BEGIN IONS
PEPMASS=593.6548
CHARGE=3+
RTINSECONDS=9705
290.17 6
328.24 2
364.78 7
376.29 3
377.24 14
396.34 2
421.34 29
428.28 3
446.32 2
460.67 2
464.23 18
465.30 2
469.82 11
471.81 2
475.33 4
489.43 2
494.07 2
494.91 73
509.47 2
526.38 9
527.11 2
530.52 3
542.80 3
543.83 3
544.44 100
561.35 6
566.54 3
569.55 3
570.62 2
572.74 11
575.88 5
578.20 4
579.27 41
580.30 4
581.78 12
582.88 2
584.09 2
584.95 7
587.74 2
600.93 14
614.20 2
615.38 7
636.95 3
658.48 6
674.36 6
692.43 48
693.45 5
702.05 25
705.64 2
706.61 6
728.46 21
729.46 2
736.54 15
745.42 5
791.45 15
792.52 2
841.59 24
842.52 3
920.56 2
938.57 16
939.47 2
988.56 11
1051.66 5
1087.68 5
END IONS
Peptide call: (tmt)-EGQAIIFVIDSSDR
Assignment confidence: confident
Could also be: nothing close
Mods: a TMT 6/10/11-plex tag on the N-terminus; Elemental formula: C75[13C]4H128N19[15N]O26; Monoisotopic mass: 1777.9413 Da; Mass error: +0.7 ppm; Intensity explained: 83%; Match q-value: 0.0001
Fragment ions: y2 (290.17), y3 (377.24), y4 (464.23), y5 (579.27), y6 (692.43), y7 (791.45), y8 (938.57), y8(2+) (469.82), y9 (1051.66), b4 (615.38), b5 (728.46), b6 (841.59), b6(2+) (421.34), b7 (988.56), b7(2+) (494.91), b8 (1087.68), b9(2+) (600.93), b10(2+) (658.48), b12(2+) (745.42), y5-H2O (561.35), y6-H2O (674.36), b12-H2O(2+) (736.54), b3-H2O or y9(2+) (526.38), b8(2+) or b3 (544.44), b11(2+) or y13-H2O(2+) (702.05), y4 13C (465.30), y5 13C (580.30), y6 13C (693.45), b5 13C (729.46), y7 13C (792.52), b6 13C (842.52), y8 13C (939.47)

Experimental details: The specimen is from Homo sapiens. Conditions of this sample: run type: fraction series; strain: Jurkat; material: cells; health: T-cell acute lymphoblastic leukemia cell line; time: 4 hours; tmt channels: vehicle (DMSO) x3, ALV1 1 µM, ALV2 1 µM; fraction: 14. Digested with trypsin. Instrument = Orbitrap Fusion Lumos; fragmentation = CID. Fragment m/z values are accurate only to about 0.5.